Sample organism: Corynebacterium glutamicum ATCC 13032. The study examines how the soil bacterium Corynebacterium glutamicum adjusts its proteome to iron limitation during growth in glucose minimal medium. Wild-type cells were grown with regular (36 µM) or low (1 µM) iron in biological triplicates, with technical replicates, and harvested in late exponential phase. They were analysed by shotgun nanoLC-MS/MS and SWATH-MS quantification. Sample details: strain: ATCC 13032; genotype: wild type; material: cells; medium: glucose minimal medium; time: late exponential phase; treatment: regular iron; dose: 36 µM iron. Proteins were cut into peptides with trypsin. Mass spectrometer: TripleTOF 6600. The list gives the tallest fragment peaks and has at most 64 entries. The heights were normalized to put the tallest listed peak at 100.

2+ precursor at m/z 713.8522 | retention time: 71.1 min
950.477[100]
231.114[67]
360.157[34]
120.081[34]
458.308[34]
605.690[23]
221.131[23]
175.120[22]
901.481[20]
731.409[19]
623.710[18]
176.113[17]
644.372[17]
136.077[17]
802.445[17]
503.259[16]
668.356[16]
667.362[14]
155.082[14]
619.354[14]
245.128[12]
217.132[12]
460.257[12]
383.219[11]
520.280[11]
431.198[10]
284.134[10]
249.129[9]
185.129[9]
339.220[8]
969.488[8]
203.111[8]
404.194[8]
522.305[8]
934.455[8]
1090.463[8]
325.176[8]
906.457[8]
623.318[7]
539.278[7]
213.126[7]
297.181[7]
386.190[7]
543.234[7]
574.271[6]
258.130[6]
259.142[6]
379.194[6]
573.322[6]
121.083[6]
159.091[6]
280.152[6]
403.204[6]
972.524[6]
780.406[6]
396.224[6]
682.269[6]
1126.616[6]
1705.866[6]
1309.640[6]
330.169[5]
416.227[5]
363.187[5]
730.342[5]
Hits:
* FTEVPGEFPFTR, 90%
Modifications: none
Calculated mass: 1425.6929 Da
Explained intensity: 39%
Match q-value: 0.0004
Protein's organism: Corynebacterium glutamicum
Measured neutral mass: 1425.690 Da
Residues the ladder does not order: F1-V4, P5-E7, P9-T11
Explained peaks: 120.081 (imm F), 175.120 (y1), 221.131 (a2), 231.114 (b2-H2O), 259.142 (y2-NH3), 330.169 (int. TEV), 360.157 (b3-H2O), 503.259 (y4-NH3), 520.280 (y4), 667.362 (y5), 950.477 (y8)